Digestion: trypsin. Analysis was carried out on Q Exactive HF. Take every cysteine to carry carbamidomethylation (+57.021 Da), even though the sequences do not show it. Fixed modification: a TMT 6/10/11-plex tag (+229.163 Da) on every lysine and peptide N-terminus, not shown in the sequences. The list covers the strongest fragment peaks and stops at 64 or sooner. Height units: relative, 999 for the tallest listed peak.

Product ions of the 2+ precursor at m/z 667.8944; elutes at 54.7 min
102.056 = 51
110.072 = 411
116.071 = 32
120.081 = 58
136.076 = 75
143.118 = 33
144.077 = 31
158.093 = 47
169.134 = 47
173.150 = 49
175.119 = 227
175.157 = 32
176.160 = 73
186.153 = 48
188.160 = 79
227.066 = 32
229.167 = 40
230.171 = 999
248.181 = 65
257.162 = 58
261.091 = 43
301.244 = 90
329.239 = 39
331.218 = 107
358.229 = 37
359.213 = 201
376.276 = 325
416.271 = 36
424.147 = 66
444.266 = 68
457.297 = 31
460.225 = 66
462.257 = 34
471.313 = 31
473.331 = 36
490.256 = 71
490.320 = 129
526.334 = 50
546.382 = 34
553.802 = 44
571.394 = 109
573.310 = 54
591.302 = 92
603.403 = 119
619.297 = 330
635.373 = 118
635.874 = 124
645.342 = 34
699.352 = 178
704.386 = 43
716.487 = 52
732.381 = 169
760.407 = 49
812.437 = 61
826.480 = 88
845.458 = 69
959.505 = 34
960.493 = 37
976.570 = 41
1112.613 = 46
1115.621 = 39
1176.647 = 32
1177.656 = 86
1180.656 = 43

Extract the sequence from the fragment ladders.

Precursor m/z 667.8944 at 2+ works out to 1333.774 Da neutral mass.

y ladder as read from the C-terminus, with water plus a proton (19.018) as the base:
y1 376.276: +357.258 = K(+229.16)
y2 490.320: +114.044 = N
y3 603.403: +113.083 = L/I
y4 716.487: +113.084 = L/I
y6 976.570: +260.083 = possibly E + M (order not shown)
Mass difference, last y ion to MH+: 358.21 = E with the terminal +229.16

Series: b; read from: N-terminus; start: a proton (1.007):
b1 359.213: +358.206 = E with the terminal +229.16
b2 490.256: +131.043 = M
b3 619.297: +129.041 = E
b4 732.381: +113.084 = L/I
b5 845.458: +113.077 = L/I
b6 959.505: +114.047 = N
Remaining mass between the last b ion and MH+ - H2O: 357.27 = K(+229.16)

The matched sequence, EMEILNK, has a theoretical mass of 1333.768 Da. Caveat: nothing in these steps tells L from I.

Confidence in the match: 99%
Assigned peaks:
| m/z | ion |
|---|---|
| 102.056 | immonium E |
| 230.171 | cleaved tag |
| 331.218 | a1 |
| 359.213 | b1 |
| 376.276 | y1 |
| 462.257 | a2 |
| 490.256 | b2 |
| 490.320 | y2 |
| 591.302 | a3 |
| 603.403 | y3 |
| 619.297 | b3 |
| 704.386 | a4 |
| 716.487 | y4 |
| 732.381 | b4 |
| 845.458 | b5 |
| 959.505 | b6 |
| 976.570 | y6 |